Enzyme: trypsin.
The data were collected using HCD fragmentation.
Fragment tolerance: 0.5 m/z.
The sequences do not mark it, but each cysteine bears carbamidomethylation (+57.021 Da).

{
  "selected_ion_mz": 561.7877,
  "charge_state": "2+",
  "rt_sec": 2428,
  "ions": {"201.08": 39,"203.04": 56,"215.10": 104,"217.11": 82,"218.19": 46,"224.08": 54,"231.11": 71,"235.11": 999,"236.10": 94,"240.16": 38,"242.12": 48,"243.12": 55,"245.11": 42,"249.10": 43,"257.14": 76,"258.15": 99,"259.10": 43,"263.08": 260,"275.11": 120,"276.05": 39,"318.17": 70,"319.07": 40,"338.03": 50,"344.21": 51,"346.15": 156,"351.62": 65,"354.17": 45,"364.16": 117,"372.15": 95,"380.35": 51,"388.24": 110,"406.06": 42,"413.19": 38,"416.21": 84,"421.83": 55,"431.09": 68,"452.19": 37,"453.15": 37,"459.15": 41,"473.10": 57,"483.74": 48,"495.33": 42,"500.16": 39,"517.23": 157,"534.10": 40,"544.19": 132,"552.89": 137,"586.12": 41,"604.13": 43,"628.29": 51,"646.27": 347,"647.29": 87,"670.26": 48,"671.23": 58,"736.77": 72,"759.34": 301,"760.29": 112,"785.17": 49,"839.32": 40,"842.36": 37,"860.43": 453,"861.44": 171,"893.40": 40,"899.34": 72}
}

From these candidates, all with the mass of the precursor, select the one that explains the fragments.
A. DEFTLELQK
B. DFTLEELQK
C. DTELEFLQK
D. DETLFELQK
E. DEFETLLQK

(B)

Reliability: 99%
Assignments:
275.11: y2+
388.24: y3+
517.23: y4+
646.27: y5+
759.34: y6+
860.43: y7+
263.08: b2+
364.16: b3+
257.14: y2-H2O+
258.15: y2-NH3+
628.29: y5-H2O+
842.36: y7-H2O+
245.11: b2-H2O+
346.15: b3-H2O+
459.15: b4-H2O+
235.11: a2+
552.89: prec-H2O++
647.29: y5+ 13C
760.29: y6+ 13C
861.44: y7+ 13C